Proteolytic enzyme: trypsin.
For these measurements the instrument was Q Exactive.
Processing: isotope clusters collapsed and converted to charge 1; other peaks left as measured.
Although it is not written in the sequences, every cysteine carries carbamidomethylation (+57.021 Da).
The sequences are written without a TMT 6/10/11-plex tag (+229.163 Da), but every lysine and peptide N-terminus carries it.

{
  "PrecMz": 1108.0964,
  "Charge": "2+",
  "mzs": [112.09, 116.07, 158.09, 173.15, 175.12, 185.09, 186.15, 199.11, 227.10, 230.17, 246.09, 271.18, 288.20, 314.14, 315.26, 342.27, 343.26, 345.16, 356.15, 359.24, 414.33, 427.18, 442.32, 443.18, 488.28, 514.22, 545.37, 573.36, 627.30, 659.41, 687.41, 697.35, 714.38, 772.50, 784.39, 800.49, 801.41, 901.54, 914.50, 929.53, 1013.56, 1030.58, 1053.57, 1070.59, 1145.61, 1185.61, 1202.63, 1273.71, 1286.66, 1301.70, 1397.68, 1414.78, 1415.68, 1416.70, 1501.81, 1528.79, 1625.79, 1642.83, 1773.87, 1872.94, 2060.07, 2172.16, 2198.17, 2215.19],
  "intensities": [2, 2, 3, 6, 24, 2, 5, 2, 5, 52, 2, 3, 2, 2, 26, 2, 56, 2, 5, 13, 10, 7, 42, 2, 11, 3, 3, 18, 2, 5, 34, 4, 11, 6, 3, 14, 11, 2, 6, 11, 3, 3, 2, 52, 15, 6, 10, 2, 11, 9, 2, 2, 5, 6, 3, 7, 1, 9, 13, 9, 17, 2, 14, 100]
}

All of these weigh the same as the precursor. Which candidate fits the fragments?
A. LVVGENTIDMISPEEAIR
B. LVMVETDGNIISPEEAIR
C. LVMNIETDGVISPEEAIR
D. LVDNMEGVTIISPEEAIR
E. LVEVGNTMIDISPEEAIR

C
Count of matched b and y ions: 14 for A, 16 for B, 27 for C, 14 for D and 14 for E.

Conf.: 99%
What each peak is: imm R-NH3 at 112.09; y1-NH3 at 158.09; y1 at 175.12; internal SP at 185.09; internal PE-CO at 199.11; internal PE at 227.10; intact tag at 230.17; internal MN at 246.09; y2-NH3 at 271.18; y2 at 288.20; internal SPE at 314.14; a1 at 315.26; b1 at 343.26; internal VMN at 345.16; internal PEE at 356.15; y3 at 359.24; a2 at 414.33; internal PEEA at 427.18; b2 at 442.32; internal SPEE at 443.18; y4 at 488.28; a3 at 545.37; b3 at 573.36; a4 at 659.41; b4 at 687.41; y6-NH3 at 697.35; y6 at 714.38; a5 at 772.50; y7-NH3 at 784.39; b5 at 800.49; y7 at 801.41; a6 at 901.54; y8 at 914.50; b6 at 929.53; y9 at 1013.56; b7 at 1030.58; y10-NH3 at 1053.57; y10 at 1070.59; b8 at 1145.61; y11 at 1185.61; b9 at 1202.63; a10 at 1273.71; y12 at 1286.66; b10 at 1301.70; b11 at 1414.78; b12 at 1501.81; y14 at 1528.79; y15-NH3 at 1625.79; y15 at 1642.83; y16 at 1773.87; y17 at 1872.94; parent at 2215.19